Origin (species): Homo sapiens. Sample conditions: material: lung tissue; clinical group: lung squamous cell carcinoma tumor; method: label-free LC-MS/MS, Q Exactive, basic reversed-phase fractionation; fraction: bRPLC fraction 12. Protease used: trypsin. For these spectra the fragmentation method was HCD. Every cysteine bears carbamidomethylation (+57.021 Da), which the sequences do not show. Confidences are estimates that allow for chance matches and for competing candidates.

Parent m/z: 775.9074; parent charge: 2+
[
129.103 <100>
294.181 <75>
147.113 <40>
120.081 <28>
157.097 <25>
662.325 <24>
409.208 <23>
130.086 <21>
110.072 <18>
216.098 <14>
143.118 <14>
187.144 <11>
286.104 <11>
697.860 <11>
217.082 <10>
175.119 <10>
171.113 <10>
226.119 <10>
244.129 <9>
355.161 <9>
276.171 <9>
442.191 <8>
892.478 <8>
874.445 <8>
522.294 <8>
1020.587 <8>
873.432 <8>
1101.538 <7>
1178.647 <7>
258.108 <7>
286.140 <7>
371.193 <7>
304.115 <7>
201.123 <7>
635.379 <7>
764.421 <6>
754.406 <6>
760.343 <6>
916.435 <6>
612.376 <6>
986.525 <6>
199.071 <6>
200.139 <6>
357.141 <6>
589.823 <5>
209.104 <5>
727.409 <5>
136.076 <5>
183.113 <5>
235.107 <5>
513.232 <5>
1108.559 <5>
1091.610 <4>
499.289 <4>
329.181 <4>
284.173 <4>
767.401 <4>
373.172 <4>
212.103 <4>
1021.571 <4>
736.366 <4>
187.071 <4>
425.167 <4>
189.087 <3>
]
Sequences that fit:
#1 (+43.01)-ISESAKQELIDFK: very strong, 99%
Modifications: carbamylation on the N-terminus; Elemental formula: C68H111N17O24; Monoisotopic mass: 1549.7988 Da; Explained intensity: 68%; Protein: Sorting nexin-6 (SNX6, Q9UNH7); Protein positions: 354-366; Order taken from the database: A5-K6
Matched peaks:
[
129.103 <100> a1+
294.181 <75> y2+
147.113 <40> y1+
120.081 <28> imm F
157.097 <25> b1+
662.325 <24> none
409.208 <23> y3+
130.086 <21> y1-NH3+
110.072 <18> none
216.098 <14> none
143.118 <14> none
187.144 <11> none
286.104 <11> int SES-H2O
697.860 <11> y12++
217.082 <10> int SE
175.119 <10> none
171.113 <10> none
226.119 <10> b2-H2O+
244.129 <9> b2+
355.161 <9> b3-H2O+
276.171 <9> y2-H2O+
442.191 <8> b4-H2O+
892.478 <8> y7+
874.445 <8> none
522.294 <8> y4+
1020.587 <8> none
873.432 <8> none
1101.538 <7> none
1178.647 <7> y10+
258.108 <7> int QE
286.140 <7> none
371.193 <7> int QEL
304.115 <7> int SES
201.123 <7> none
635.379 <7> y5+
764.421 <6> y6+
754.406 <6> none
760.343 <6> none
916.435 <6> b8+
612.376 <6> none
986.525 <6> none
199.071 <6> int SE-H2O
200.139 <6> int AK
357.141 <6> none
589.823 <5> y10++
209.104 <5> none
727.409 <5> none
136.076 <5> none
183.113 <5> none
235.107 <5> none
513.232 <5> b5-H2O+
1108.559 <5> none
1091.610 <4> y9+
499.289 <4> int KQEL
329.181 <4> none
284.173 <4> none
767.401 <4> p-NH3++
373.172 <4> b3+
212.103 <4> none
1021.571 <4> none
736.366 <4> none
187.071 <4> none
425.167 <4> none
189.087 <3> int SE-CO
]